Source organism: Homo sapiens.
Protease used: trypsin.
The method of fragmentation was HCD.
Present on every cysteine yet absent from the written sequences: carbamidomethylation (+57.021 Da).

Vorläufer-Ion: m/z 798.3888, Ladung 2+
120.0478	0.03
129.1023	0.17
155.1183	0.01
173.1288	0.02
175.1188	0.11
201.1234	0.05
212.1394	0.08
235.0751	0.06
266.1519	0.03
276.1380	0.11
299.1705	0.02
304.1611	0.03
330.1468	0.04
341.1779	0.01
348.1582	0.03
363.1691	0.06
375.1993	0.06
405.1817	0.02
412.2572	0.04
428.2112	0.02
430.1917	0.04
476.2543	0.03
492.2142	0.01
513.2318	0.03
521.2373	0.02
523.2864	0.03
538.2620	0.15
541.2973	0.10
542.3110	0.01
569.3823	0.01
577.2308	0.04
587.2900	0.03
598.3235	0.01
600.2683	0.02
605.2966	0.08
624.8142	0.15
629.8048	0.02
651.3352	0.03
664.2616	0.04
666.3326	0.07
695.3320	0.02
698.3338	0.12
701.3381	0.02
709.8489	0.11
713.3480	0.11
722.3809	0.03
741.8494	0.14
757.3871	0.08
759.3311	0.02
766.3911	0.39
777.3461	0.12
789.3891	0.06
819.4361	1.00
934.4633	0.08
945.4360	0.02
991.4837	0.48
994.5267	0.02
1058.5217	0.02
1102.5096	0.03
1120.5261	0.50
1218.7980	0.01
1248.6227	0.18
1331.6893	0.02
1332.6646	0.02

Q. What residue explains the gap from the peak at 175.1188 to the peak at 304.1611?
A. Gap 129.0423: glutamate (E), residue mass 129.0426.

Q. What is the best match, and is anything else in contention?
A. LSM[+15.9949]KEGDPAIYAER (prob. 0.99)

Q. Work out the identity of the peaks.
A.
173.1288  a2+
175.1188  y1+
201.1234  b2+
235.0751  int SM[+15.9949]
276.1380  int M[+15.9949]K
304.1611  y2+
330.1468  b3-H2O+
348.1582  b3+
363.1691  int SM[+15.9949]K
375.1993  y3+
405.1817  int M[+15.9949]KE
412.2572  b4-CH4SO+
430.1917  int KEGD
476.2543  b4+
492.2142  int SM[+15.9949]KE
521.2373  y4-NH3+
538.2620  y4+
541.2973  b5-CH4SO+
587.2900  b5-H2O+
598.3235  b6-CH4SO+
605.2966  b5+
624.8142  y11++
666.3326  y12-CH4SO++
698.3338  y12++
709.8489  y13-CH4SO++
713.3480  b7-CH4SO+
722.3809  y6+
741.8494  y13++
759.3311  b7-H2O+
766.3911  precursor-CH4SO++
777.3461  b7+
789.3891  precursor-H2O++
819.4361  y7+
934.4633  y8+
945.4360  b9+
991.4837  y9+
994.5267  b10-CH4SO+
1058.5217  b10+
1102.5096  y10-H2O+
1120.5261  y10+
1248.6227  y11+

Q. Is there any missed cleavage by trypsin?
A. 1; cleavage was missed after K4.